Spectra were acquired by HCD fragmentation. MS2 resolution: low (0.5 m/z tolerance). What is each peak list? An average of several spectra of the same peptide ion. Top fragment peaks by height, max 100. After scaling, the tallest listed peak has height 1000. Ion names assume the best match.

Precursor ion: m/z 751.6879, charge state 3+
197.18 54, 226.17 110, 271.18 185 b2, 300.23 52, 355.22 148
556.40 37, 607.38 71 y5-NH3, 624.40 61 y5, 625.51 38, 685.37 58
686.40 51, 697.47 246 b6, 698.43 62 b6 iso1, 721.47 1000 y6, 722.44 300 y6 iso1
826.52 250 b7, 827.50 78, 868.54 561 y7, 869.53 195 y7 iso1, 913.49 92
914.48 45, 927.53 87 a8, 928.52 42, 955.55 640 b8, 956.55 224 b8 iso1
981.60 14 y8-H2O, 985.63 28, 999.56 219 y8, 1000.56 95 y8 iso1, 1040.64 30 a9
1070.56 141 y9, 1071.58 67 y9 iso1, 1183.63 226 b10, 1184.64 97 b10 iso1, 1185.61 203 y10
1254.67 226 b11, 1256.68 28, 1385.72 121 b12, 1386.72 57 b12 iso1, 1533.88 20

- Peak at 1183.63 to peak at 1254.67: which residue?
  That is a gap of 71.04, so it matches alanine (A) (residue mass 71.04).

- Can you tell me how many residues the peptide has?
  19 residues long.

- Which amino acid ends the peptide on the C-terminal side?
  K (lysine).

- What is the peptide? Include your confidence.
  NRPLTDEELDAMFPQEGYK
Reliability: 0.99
Also possible: nothing close